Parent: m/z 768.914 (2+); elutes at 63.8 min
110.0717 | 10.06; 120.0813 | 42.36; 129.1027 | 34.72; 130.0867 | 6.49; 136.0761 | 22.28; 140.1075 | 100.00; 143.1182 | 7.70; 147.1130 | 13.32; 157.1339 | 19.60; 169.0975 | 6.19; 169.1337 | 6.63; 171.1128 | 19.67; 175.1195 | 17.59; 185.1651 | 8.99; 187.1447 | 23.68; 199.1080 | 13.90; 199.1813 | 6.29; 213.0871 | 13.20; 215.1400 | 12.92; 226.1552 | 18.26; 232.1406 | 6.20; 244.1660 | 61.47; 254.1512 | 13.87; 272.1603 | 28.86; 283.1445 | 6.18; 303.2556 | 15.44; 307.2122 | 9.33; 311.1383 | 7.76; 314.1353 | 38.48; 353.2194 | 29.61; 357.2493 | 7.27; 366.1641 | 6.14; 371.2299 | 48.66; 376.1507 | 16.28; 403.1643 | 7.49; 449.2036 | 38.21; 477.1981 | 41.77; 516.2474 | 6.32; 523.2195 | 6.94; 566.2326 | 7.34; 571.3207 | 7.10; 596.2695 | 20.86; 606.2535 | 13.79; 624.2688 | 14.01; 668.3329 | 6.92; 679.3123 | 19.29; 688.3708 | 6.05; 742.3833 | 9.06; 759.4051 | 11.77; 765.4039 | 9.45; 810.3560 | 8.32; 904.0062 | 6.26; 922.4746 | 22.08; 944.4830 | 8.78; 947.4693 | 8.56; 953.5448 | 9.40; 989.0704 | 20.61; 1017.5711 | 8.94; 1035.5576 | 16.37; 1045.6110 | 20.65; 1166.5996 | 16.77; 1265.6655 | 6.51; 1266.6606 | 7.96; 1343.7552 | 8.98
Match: K(+56.03)SVMLYAAEMIPK, probability 90%
Modified residues: propionylation on K1 | Chemical formula: C70H117N15O19S2 | Share of listed intensity explained: 38% | Cleavages seen: 9 of 12 | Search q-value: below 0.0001 | From protein: Signal recognition particle 19 kDa protein (SRP19, P09132) | Protein positions: 102-114 | Organism: Homo sapiens | Neutral mass: 1535.813 Da | Order not shown by the fragments: K1-S2, A8-M10
Explained peaks:
110.0717 | 10.06 unassigned; 120.0813 | 42.36 unassigned; 129.1027 | 34.72 y1-H2O; 130.0867 | 6.49 y1-NH3; 136.0761 | 22.28 imm(Y); 140.1075 | 100.00 unassigned; 143.1182 | 7.70 unassigned; 147.1130 | 13.32 y1; 157.1339 | 19.60 a1; 169.0975 | 6.19 unassigned; 169.1337 | 6.63 unassigned; 171.1128 | 19.67 unassigned; 175.1195 | 17.59 unassigned; 185.1651 | 8.99 unassigned; 187.1447 | 23.68 unassigned; 199.1080 | 13.90 unassigned; 199.1813 | 6.29 unassigned; 213.0871 | 13.20 unassigned; 215.1400 | 12.92 unassigned; 226.1552 | 18.26 y2-H2O; 232.1406 | 6.20 unassigned; 244.1660 | 61.47 y2; 254.1512 | 13.87 b2-H2O; 272.1603 | 28.86 b2; 283.1445 | 6.18 unassigned; 303.2556 | 15.44 unassigned; 307.2122 | 9.33 unassigned; 311.1383 | 7.76 unassigned; 314.1353 | 38.48 unassigned; 353.2194 | 29.61 b3-H2O; 357.2493 | 7.27 y3; 366.1641 | 6.14 unassigned; 371.2299 | 48.66 b3; 376.1507 | 16.28 unassigned; 403.1643 | 7.49 internal AAEM; 449.2036 | 38.21 unassigned; 477.1981 | 41.77 unassigned; 516.2474 | 6.32 unassigned; 523.2195 | 6.94 unassigned; 566.2326 | 7.34 unassigned; 571.3207 | 7.10 unassigned; 596.2695 | 20.86 unassigned; 606.2535 | 13.79 unassigned; 624.2688 | 14.01 unassigned; 668.3329 | 6.92 y12-NH3^2+; 679.3123 | 19.29 unassigned; 688.3708 | 6.05 y6; 742.3833 | 9.06 y7-NH3; 759.4051 | 11.77 y7; 765.4039 | 9.45 unassigned; 810.3560 | 8.32 unassigned; 904.0062 | 6.26 unassigned; 922.4746 | 22.08 y8; 944.4830 | 8.78 unassigned; 947.4693 | 8.56 unassigned; 953.5448 | 9.40 unassigned; 989.0704 | 20.61 unassigned; 1017.5711 | 8.94 unassigned; 1035.5576 | 16.37 y9; 1045.6110 | 20.65 unassigned; 1166.5996 | 16.77 y10; 1265.6655 | 6.51 y11; 1266.6606 | 7.96 y11 isotope; 1343.7552 | 8.98 unassigned

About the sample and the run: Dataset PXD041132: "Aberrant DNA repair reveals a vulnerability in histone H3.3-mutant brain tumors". Origin (species): Homo sapiens. Sample details: strain: U2OS; material: cells (histone gel bands from total extract). Proteins were digested with trypsin. Acquisition: HCD on Q Exactive HF.